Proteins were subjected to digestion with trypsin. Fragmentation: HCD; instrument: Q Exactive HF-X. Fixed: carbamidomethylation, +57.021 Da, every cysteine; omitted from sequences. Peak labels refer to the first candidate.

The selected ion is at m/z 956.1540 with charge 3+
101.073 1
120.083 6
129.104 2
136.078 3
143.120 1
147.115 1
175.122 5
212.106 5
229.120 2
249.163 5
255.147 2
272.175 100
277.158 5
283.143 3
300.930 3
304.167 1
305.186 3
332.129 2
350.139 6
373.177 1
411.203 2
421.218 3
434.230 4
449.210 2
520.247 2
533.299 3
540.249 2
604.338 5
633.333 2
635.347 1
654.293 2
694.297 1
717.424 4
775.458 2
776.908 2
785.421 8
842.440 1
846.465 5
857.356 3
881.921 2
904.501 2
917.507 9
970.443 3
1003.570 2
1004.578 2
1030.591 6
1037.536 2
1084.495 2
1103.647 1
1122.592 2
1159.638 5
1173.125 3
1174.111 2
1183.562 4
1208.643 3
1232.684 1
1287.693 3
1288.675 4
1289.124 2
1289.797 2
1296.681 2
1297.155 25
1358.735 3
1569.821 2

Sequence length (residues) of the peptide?
Residues: 26.

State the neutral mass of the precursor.
By the relation M = (m/z − 1.00728) × 3, M is 2865.440 Da.

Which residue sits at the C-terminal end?
Lysine [K].

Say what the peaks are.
[(147.115, "y(1) +K"), (305.186, "y(3) +SA"), (434.230, "y(4) +E"), (533.299, "y(5) +V"), (604.338, "y(6) +A"), (717.424, "y(7) +I"), (846.465, "y(8) +E"), (917.507, "y(9) +A"), (1030.591, "y(10) +L"), (1159.638, "y(11) +E"), (1287.693, "y(12) +Q"), (1358.735, "y(13) +A"), (1569.821, "y(15) +PN"), (785.421, "y(15)^2"), (842.440, "y(16)^2 +N"), (277.158, "b(2) +YL"), (857.356, "b(7)"), (970.443, "b(8) +I"), (1084.495, "b(9) +N"), (1183.562, "b(10) +V"), (129.104, "y(1)-H2O"), (635.347, "y(12)-H2O^2"), (776.908, "y(15)-NH3^2"), (249.163, "a(2)"), (283.143, "int PNA"), (411.203, "int PNAQ"), (540.249, "int PNAQE"), (101.073, "imm. Q"), (120.083, "imm. F"), (136.078, "imm. Y")]

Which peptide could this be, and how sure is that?
YLFSDCAINVNPNAQELAEIAVESAK (0.99)
Apparently also in the isolation window: FSDVAGAEEEKQELVEVVEFLKDPR (3+, m/z 955.16): y(1) 175.122, y(2) 272.175, b(3) 350.139, b(4) 449.210, b(5) 520.247, y(6) 775.458, y(7) 904.501, y(8) 1003.570